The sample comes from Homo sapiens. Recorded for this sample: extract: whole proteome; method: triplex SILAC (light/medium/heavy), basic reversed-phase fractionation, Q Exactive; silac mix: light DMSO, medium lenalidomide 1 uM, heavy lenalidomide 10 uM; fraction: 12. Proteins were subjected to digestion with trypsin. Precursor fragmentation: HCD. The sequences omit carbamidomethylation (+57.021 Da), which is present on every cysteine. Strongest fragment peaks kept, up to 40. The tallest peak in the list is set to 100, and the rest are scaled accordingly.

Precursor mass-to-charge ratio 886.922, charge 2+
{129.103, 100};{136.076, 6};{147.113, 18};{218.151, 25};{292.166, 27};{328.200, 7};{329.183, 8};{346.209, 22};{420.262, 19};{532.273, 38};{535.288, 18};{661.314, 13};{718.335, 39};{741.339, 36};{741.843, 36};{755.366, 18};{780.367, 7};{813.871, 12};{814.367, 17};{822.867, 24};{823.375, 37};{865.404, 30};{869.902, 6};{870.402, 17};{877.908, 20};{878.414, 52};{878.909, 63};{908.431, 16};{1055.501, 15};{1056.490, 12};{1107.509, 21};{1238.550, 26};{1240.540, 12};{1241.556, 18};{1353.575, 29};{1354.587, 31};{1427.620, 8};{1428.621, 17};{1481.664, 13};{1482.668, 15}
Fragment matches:
mz,ion
147.113,y1 +K
218.151,y2 +A
346.209,y3 +Q
532.273,y5 +GE
661.314,y6 +E
718.335,y7 +G
865.404,y8 +F
1107.509,y10 +NQ
1238.550,y11 +M
1353.575,y12 +D
1481.664,y13 +K
741.339,y13(2+)
822.867,y14(2+) +Y
292.166,b2 +KY
420.262,b3 +K
535.288,b4 +D
780.367,b6 +MN
908.431,b7 +Q
1055.501,b8 +F
1241.556,b10 +GE
1427.620,b12 +GE
813.871,b14(2+) +QA
129.103,y1-H2O
328.200,y3-H2O
329.183,y3-NH3
814.367,y14-NH3(2+)
877.908,precursor-H2O(2+)
878.414,precursor-NH3(2+)
136.076,imm Y
741.843,y13(2+) iso1
823.375,y14(2+) iso1
878.909,precursor-NH3(2+) iso1
1354.587,y12 iso1
1482.668,y13 iso1
Top candidate: KYKDMNQFGEGEQAK - 99%
Modified residues: none | Elemental formula: C76H117N21O26S | Calculated mass: 1771.8199 Da | Protein match: Vigilin (HDLBP, Q00341) | Location: 88-102 | Taxon: Homo sapiens | Precursor neutral mass: 1771.829 Da